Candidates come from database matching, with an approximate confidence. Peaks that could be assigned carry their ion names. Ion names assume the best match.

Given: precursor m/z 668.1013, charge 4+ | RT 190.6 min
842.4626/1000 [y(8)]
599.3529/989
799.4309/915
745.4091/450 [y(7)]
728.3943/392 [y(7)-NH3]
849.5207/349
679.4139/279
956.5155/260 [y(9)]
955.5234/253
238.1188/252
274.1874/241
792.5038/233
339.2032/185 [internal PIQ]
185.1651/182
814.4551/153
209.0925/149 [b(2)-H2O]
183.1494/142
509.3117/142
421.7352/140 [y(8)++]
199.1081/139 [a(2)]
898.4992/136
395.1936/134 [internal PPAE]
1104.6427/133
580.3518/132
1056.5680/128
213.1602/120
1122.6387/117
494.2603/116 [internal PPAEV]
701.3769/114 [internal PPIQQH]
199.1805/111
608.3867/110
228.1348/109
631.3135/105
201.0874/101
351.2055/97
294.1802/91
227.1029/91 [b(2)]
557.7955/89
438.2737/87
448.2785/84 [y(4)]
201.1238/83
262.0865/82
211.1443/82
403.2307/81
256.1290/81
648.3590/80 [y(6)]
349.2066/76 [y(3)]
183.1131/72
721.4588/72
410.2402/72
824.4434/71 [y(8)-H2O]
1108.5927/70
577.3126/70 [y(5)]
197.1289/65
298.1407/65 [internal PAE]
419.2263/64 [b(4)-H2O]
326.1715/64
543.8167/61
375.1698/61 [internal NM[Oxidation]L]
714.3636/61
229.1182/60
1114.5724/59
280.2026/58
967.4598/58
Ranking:
- EPLPPIQQHIWNM[Oxidation]LNPPAEVTTK | 90%
Formula: C121H189N31O35S
Precursor mass error: +2.9 ppm
Cleavages seen: 8 of 22
Source protein: X-ray repair cross-complementing protein 5 (XRCC5, P13010)
Protein positions: 503-525
Organism: Homo sapiens
Measured neutral mass: 2668.376 Da

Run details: The sample was prepared from Homo sapiens. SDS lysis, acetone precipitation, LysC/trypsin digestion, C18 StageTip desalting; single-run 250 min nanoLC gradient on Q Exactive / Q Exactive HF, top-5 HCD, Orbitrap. The sample: material: cell line; strain: HEYA8. Proteins were subjected to digestion with trypsin. Fragmentation by HCD.